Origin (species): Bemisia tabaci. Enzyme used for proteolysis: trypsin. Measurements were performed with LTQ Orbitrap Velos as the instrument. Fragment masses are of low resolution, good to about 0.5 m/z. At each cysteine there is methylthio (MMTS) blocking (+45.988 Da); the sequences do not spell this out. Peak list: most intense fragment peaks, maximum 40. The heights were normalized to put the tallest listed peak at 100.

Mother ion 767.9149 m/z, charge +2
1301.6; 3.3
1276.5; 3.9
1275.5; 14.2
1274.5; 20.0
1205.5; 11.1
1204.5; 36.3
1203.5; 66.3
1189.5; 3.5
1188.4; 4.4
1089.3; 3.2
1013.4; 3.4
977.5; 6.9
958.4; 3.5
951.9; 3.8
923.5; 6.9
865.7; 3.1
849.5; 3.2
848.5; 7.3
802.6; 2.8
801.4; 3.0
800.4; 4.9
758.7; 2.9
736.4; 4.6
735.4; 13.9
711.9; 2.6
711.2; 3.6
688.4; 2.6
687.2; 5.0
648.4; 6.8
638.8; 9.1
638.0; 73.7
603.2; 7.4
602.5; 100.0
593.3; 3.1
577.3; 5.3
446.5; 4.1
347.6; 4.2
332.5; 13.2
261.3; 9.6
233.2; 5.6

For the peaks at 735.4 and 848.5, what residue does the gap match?
The gap amounts to 113.1; the matching residue is leucine or isoleucine (L/I) at residue mass 113.1.

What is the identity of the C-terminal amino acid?
K, lysine.

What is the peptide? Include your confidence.
IFAPEEISAMVLSK (99%)

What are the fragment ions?
  446.5 y4
  577.3 y5
  648.4 y6
  735.4 y7
  848.5 y8
  977.5 y9
  1203.5 y11
  602.5 y11²⁺
  1274.5 y12
  638.0 y12²⁺
  261.3 b2
  332.5 b3
  687.2 b6
  800.4 b7
  958.4 b9
  1188.4 b11
  1301.6 b12
  233.2 a2
  688.4 b6 M+1
  736.4 y7 M+1
  801.4 b7 M+1
  849.5 y8 M+1
  1189.5 b11 M+1
  1204.5 y11 M+1
  1275.5 y12 M+1

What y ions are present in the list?
y4, y5, y6, y7, y8, y9, y11 and y12.

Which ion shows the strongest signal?
You are looking at y11²⁺ at m/z 602.5, which corresponds to the last 11 residues (PEEISAMVLSK), charge 2+.